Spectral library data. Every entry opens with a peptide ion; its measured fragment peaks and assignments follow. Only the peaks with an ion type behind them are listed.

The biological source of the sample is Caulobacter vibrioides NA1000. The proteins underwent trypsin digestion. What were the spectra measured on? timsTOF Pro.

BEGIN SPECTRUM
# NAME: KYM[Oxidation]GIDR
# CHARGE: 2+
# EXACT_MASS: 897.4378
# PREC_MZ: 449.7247
# m/e	relative abundance	Annotation
460.253	56	y4
543.288	88	y5-64
591.288	27	b5-18
607.282	25	y5
706.353	38	y6-64
770.354	100	y6
898.445	83	precursor
END SPECTRUM
Chance of being right: 95%

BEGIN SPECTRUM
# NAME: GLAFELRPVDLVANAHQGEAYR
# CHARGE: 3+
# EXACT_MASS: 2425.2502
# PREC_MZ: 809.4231
# m/e	relative abundance	Annotation
409.219	2	y3
523.244	2	y9^2+
595.285	4	y5
606.346	1	b11^2+
606.845	1	b11^2+ M+1
723.347	5	y6
752.721	1	y20^3+
860.401	8	y7
931.438	3	y8
1045.485	1	y9
1098.600	1	b10
1116.510	3	y10
1211.672	1	b11
1215.584	1	y11
1310.753	1	b12
1675.934	1	a16
1703.920	2	b16
1831.988	2	b17
1909.011	1	y17
2018.039	2	b19
2038.048	2	y18
2185.116	3	y19
2256.158	2	y20
2426.262	100	precursor
END SPECTRUM
Chance of being right: 99%

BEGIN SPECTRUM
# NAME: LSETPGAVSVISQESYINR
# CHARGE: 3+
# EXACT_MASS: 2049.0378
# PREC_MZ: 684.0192
# m/e	relative abundance	Annotation
289.159	42	y2
325.188	33	internal PGAV
402.246	39	y3
413.202	12	b4-18
431.212	26	b4
446.218	10	y7-18^2+
565.303	14	y4
652.343	96	y5
656.330	62	b7
755.396	22	b8
781.382	100	y6
824.417	33	b9-18
842.436	11	b9
909.441	45	y7
923.487	45	b10-18
941.489	39	b10
979.448	23	y8-17
996.478	81	y8
1036.569	10	b11-18
1054.588	9	b11
1109.560	23	y9
1619.853	63	y15
END SPECTRUM
Chance of being right: 99%

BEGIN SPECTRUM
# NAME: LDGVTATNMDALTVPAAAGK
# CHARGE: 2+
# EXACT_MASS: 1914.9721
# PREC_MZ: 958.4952
# m/e	relative abundance	Annotation
268.127	7	b3-18
275.169	14	y3
468.246	16	b5-18
486.261	11	b5
514.298	100	y6
596.342	8	y7-17
613.364	22	y7
640.340	8	b7-18
714.414	30	y8
757.891	7	y16-17^2+
772.370	7	b8
827.494	10	y9
844.426	8	y18^2+
898.534	7	y10
1013.557	10	y11
1915.969	39	precursor
END SPECTRUM
Chance of being right: 99%